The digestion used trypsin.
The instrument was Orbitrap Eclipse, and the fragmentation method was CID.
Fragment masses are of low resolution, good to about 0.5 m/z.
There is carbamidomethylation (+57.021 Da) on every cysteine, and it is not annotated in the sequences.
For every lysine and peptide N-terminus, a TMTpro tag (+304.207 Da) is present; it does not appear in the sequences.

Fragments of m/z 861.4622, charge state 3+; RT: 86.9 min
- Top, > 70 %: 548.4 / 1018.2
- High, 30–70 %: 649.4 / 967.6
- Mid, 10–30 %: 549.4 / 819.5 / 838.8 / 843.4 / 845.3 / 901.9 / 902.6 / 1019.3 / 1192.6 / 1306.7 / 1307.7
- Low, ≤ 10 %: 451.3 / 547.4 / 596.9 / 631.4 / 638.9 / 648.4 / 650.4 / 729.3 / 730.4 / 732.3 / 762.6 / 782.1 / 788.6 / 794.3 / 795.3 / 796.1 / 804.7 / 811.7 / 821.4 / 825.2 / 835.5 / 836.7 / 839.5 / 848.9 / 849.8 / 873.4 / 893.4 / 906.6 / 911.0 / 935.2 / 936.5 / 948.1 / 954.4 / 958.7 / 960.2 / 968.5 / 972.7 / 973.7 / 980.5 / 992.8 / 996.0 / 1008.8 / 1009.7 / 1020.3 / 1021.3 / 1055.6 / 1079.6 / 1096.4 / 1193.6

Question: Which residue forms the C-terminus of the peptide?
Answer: Lysine (K)

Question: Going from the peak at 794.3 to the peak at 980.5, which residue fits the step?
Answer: Gap of 186.2 observed, consistent with residue mass 186.1 for tryptophan (W).

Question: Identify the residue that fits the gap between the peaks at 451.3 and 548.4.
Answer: With a residue mass of 97.1, proline (P) matches the gap of 97.1.

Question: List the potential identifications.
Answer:
- YYYWVINPADSSGITPK (0.99)

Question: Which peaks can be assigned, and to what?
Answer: y1 = 451.3; y2 = 548.4; y3 = 649.4; y4 = 762.6; y5 = 819.5; y6 = 906.6; y10^2 = 638.9; b3 = 794.3; b4 = 980.5; b5 = 1079.6; b6 = 1192.6; b7 = 1306.7; b11^2 = 838.8; b13^2 = 911.0; b14^2 = 967.6; b15^2 = 1018.2; b13-H2O^2 = 901.9; b9-H2O^2 or b9-NH3^2 = 729.3; y2 13C = 549.4; y3 13C = 650.4; b6 13C = 1193.6; b7 13C = 1307.7

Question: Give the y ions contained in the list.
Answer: y1, y2, y3, y4, y5, y6 and y10.

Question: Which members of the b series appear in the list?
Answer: b3, b4, b5, b6, b7, b11, b13, b14 and b15.

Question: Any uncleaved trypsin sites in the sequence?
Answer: The peptide contains none.

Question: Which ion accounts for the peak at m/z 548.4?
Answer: Peak m/z 548.4 -> y2: the last 2 residues (PK), charge 1+.